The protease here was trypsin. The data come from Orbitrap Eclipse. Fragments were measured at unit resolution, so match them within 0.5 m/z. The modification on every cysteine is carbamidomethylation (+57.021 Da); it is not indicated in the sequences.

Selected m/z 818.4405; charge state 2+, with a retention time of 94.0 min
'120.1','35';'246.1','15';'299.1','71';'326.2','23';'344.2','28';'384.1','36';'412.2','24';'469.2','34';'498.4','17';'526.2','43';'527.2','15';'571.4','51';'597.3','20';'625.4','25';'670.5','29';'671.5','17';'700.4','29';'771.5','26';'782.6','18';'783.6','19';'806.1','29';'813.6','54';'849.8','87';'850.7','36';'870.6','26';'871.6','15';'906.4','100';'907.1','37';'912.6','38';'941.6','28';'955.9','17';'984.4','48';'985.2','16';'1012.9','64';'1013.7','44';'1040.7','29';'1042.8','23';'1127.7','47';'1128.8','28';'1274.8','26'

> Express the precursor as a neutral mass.
Neutral mass: 1634.866 Da; formula: (m/z − 1.00728) × 2.

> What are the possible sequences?
LTFFSQVLEGPLER (confident)

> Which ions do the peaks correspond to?
571.4	y5
700.4	y6
813.6	y7
912.6	y8
1040.7	y9
1127.7	y10
1274.8	y11
344.2	b3-H2O
120.1	Imm-F
1128.8	y10 iso1

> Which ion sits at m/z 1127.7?
The annotation at m/z 1127.7 is y10, which stands for the last 10 residues (SQVLEGPLER), charge 1+.

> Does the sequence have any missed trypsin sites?
Count: 0.